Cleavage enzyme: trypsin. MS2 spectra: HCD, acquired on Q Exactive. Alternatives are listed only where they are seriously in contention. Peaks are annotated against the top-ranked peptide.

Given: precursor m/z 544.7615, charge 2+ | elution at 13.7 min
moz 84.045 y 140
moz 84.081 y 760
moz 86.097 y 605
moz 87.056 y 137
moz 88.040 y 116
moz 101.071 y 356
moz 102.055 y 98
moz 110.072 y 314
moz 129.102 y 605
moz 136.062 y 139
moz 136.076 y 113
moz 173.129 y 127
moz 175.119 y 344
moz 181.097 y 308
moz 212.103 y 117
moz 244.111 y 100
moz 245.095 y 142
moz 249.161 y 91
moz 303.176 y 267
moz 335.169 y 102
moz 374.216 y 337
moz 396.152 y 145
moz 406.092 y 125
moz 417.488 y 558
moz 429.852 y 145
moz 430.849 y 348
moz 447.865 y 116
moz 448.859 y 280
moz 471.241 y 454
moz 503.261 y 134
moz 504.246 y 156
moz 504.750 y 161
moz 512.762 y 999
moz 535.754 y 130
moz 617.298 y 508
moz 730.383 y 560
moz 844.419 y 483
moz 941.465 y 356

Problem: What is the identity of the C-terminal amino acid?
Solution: It is arginine (R).

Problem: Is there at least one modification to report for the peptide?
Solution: Yes, list oxidation on M1.

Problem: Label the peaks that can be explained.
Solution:
ion	m/z
y1 +R	175.119
y2 +Q	303.176
y3 +A	374.216
y4 +E	503.261
y5 +N	617.298
y6 +L	730.383
y7 +N	844.419
y8 +P	941.465
y8^2	471.241
b2 +M(+15.99)P	245.095
b2-64	181.097
precursor-64^2	512.762
precursor-18^2	535.754
immonium E-18	84.045
immonium L/I	86.097
immonium N	87.056
immonium Q	101.071
immonium E	102.055

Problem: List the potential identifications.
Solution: M(+15.99)PNLNEAQR (very strong)

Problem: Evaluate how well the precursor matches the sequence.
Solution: The mass error is +0.4 ppm, as the calculated m/z is 544.7613.